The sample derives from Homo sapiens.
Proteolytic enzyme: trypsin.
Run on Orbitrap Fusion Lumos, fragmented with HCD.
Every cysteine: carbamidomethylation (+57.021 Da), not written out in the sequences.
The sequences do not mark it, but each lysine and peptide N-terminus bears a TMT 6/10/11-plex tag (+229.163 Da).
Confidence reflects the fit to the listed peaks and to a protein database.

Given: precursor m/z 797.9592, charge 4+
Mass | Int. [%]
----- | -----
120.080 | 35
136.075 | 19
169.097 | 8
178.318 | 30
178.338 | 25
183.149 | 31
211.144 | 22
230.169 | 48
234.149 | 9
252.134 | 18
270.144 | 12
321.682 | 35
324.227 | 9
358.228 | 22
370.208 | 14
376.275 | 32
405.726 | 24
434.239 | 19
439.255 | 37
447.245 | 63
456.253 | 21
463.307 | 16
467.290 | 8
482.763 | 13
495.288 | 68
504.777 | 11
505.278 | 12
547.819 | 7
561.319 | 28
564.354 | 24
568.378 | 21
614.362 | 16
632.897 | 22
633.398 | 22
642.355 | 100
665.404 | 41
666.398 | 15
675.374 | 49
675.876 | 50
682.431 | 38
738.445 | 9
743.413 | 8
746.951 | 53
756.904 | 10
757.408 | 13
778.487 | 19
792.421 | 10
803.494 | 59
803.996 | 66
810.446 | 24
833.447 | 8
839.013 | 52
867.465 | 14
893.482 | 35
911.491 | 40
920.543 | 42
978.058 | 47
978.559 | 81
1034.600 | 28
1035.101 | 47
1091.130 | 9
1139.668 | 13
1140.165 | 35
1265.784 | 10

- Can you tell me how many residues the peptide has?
  Residue count: 22.

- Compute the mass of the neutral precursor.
  3187.808 Da = 4 × (m/z − 1.00728).

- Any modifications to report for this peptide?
  No modifications to list.

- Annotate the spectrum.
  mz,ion
376.28,y1
463.31,y2
564.35,y3
665.40,y4
778.49,y5
568.38,y6^2+
632.90,y7^2+
682.43,y8^2+
746.95,y9^2+
803.49,y10^2+
839.01,y11^2+
920.54,y12^2+
978.06,y13^2+
1034.60,y14^2+
1139.67,y16^2+
358.23,b1
495.29,b2
642.36,b3
321.68,b3^2+
370.21,b4^2+
810.45,b5
405.73,b5^2+
911.49,b6
456.25,b6^2+
504.78,b7^2+
561.32,b8^2+
675.37,b10^2+
756.90,b11^2+
792.42,b12^2+
738.45,y9-NH3^2+
893.48,b6-H2O
447.25,b6-H2O^2+
467.29,a2
614.36,a3
169.10,int PA
183.15,int PL-CO
211.14,int PL
252.13,int PAT-H2O
270.14,int PAT
324.23,int PLL
439.26,int PLLD
120.08,imm(F)
136.08,imm(Y)
230.17,whole tag
505.28,b7^2+ isotope
633.40,y7^2+ isotope
675.88,b10^2+ isotope
757.41,b11^2+ isotope
804.00,y10^2+ isotope
978.56,y13^2+ isotope
1035.10,y14^2+ isotope

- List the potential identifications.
  QHFPATPLLDYALEVEKITTSK
Conf.: 0.99

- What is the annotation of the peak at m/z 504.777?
  You are looking at b7^2+ at m/z 504.777, which corresponds to the first 7 residues (QHFPATP), charge 2+.

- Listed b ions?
  b1, b2, b3, b4, b5, b6, b7, b8, b10, b11 and b12.

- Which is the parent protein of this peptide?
  ATP-citrate synthase (ACLY, P53396), residues 996 to 1017.